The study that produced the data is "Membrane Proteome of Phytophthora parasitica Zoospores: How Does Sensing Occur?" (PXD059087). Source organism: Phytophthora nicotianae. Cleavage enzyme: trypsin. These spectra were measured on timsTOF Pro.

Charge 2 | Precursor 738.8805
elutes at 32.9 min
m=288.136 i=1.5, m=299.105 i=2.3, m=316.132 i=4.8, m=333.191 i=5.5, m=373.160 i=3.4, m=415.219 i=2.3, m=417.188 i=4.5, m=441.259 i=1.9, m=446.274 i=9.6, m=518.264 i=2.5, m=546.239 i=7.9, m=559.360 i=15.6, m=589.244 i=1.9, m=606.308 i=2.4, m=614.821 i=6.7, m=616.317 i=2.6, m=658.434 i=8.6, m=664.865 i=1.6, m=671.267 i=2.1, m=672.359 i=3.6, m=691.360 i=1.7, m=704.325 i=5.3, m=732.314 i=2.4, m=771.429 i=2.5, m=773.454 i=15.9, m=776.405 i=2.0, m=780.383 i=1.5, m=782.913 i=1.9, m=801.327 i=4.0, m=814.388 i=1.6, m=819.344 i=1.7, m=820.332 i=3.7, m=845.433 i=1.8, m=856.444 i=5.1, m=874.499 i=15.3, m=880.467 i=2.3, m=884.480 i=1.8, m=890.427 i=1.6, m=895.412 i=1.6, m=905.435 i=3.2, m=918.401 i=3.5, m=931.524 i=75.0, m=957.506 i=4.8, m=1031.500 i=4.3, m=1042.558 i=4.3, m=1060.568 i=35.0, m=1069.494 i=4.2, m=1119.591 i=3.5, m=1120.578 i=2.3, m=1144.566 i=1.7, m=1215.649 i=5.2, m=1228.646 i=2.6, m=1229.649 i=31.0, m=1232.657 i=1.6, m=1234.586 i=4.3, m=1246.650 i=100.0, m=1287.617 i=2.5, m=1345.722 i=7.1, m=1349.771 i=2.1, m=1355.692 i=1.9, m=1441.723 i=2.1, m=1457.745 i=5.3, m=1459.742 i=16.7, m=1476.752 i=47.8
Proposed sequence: MVWEGTDVILTGR
Confidence: very high
Mods: none | Calculated monoisotopic mass: 1475.7442 Da | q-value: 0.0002 | Neutral mass: 1475.746 Da | Termini: one end was not made by the enzyme | Order not fixed by the main ion series: T11-R13
Matched peaks: 288.14 = internal WE-CO | 316.13 = internal WE | 333.19 = y3 | 417.19 = b3 | 446.27 = y4 | 546.24 = b4 | 559.36 = y5 | 614.82 = y11-H2O++ | 658.43 = y6 | 773.45 = y7 | 801.33 = b7-H2O | 819.34 = b7 | 874.50 = y8 | 918.40 = b8 | 931.52 = y9 | 1031.50 = b9 | 1042.56 = y10-H2O | 1060.57 = y10 | 1144.57 = b10 | 1228.65 = y11-H2O | 1246.65 = y11 | 1345.72 = y12 | 1476.75 = precursor